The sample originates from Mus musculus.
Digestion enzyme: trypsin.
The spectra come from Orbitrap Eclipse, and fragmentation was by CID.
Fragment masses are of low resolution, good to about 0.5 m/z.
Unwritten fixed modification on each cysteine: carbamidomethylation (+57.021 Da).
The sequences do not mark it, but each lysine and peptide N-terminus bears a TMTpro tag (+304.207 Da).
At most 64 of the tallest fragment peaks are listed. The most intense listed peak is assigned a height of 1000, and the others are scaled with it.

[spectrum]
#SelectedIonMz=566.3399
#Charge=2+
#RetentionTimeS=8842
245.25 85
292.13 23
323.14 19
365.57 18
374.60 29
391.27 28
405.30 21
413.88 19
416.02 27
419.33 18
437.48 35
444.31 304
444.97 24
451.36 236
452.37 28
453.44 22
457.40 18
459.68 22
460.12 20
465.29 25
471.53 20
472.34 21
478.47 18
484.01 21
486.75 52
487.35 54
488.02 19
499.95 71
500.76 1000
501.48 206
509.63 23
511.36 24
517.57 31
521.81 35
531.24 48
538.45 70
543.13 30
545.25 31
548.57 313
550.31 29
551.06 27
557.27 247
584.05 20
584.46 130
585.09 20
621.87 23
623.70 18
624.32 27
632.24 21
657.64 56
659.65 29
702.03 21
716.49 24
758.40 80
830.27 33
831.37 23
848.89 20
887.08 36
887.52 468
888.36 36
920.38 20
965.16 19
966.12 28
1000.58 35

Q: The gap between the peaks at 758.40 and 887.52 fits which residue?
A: For a gap of 129.12, the match is glutamate (E), with residue mass 129.04.

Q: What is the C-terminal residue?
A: Leucine or isoleucine, written L/I.

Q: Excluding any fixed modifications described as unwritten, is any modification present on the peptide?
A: No.

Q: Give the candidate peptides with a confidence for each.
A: GWPLELL (0.90); alternatively GWPLELI (0.05)

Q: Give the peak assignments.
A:
* 245.25 = y2
* 487.35 = y4
* 557.27 = precursor-18^2
* 584.46 = y5
* 758.40 = b4
* 887.52 = b5
* 888.36 = b5 13C
* 1000.58 = b6

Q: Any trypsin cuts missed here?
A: No.

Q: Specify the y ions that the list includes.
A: y2, y4 and y5.